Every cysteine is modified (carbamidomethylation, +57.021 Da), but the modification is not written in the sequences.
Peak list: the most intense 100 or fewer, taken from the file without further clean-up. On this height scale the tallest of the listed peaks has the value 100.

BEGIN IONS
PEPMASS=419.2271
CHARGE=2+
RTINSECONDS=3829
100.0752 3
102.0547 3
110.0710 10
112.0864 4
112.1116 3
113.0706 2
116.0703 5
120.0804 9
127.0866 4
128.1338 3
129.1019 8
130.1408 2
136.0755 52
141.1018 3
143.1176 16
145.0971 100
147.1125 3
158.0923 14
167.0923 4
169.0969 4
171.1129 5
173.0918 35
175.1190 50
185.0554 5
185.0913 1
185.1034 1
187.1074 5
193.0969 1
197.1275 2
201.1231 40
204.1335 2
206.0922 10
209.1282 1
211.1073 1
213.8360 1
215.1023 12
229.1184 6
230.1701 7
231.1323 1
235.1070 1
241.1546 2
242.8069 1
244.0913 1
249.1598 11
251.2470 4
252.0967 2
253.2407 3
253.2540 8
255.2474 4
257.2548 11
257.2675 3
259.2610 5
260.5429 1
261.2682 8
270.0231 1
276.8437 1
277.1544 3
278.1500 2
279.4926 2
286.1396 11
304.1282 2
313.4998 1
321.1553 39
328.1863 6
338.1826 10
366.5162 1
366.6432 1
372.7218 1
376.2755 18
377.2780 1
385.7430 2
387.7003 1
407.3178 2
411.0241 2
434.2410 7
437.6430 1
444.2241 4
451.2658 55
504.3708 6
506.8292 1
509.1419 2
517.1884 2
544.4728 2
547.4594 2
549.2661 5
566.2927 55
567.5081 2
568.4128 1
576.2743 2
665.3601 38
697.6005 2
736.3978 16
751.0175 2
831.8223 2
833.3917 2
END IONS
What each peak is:
immonium R-NH3: 112.09
immonium Y: 136.08
AV-CO internal: 143.12
a2: 145.10
y1-NH3: 158.09
AV internal: 171.11
b2: 173.09
y1: 175.12
VD-CO internal: 187.11
DL-CO internal: 201.12
VD internal: 215.10
DL internal: 229.12
LY-CO internal: 249.16
LY internal: 277.15
AVD internal: 286.14
y2-NH3: 321.16
VDL internal: 328.19
y2: 338.18
y3-NH3: 434.24
y3: 451.27
y4-NH3: 549.27
y4: 566.29
y5: 665.36
y6: 736.40
Proposed peptide: TAVDLYR, probability 99%
Modifications: none | Calculated mass: 836.4392 Da | Error: +0.5 ppm | Matched intensity: 72% | Cleavages seen: 6 of 6 | Protein: 26S proteasome non-ATPase regulatory subunit 2 (MGAL_10B074769, A0A8B6HPY9) | Species: Mytilus galloprovincialis | Stretches of unproven order: none

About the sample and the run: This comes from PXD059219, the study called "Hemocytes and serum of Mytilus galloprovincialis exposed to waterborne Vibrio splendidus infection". Taxonomy: Mytilus galloprovincialis. Conditions of this sample: run type: fraction series; material: hemocytes; tmt mix: 5 control and 5 Vibrio splendidus infected pools; fraction: high pH fraction 1. Proteolysis was carried out with trypsin. What were the spectra measured on? LTQ Orbitrap Elite.